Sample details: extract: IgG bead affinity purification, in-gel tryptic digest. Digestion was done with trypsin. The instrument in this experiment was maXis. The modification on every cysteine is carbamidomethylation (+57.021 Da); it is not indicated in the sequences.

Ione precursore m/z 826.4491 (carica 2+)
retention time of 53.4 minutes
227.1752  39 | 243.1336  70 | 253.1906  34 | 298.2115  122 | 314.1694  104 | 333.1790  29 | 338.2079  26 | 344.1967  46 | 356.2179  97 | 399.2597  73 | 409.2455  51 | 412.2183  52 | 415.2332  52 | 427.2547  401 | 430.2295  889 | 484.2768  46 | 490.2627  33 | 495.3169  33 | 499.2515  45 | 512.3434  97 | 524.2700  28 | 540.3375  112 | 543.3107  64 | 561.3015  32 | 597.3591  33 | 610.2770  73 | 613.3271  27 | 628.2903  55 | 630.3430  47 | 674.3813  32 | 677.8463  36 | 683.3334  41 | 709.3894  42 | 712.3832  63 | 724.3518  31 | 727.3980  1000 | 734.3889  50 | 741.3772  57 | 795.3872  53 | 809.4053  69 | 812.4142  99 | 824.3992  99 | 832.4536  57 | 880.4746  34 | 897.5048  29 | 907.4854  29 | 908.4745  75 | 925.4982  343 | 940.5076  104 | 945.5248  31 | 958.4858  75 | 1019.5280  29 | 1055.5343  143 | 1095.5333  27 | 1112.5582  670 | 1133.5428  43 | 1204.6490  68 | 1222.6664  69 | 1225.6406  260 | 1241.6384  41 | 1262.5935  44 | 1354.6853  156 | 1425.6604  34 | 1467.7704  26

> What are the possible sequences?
{"LAIELGDNVPSLPEGK": 0.99}

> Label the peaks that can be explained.
internal IE = 243.1336; b3 = 298.2115; internal AIE = 314.1694; y3 = 333.1790; internal IEL-H2O = 338.2079; internal IEL = 356.2179; a4 = 399.2597; b4-H2O = 409.2455; y4-H2O = 412.2183; b4 = 427.2547; y4 = 430.2295; a5 = 512.3434; internal PSLPE = 524.2700; b5 = 540.3375; y5 = 543.3107; b6 = 597.3591; y12 2+ = 613.3271; y6 = 630.3430; y13 2+ = 677.8463; y7-H2O = 709.3894; b7 = 712.3832; y7 = 727.3980; y14 2+ = 734.3889; b8-NH3 = 809.4053; a9 = 897.5048; b9-H2O = 907.4854; b9-NH3 = 908.4745; b9 = 925.4982; y9 = 940.5076; y10 = 1055.5343; y11-NH3 = 1095.5333; y11 = 1112.5582; b12-H2O = 1204.6490; b12 = 1222.6664; y12 = 1225.6406; y13 = 1354.6853; y14 = 1467.7704

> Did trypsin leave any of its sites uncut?
None were missed.

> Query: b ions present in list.
b3, b4, b5, b6, b7, b9 and b12.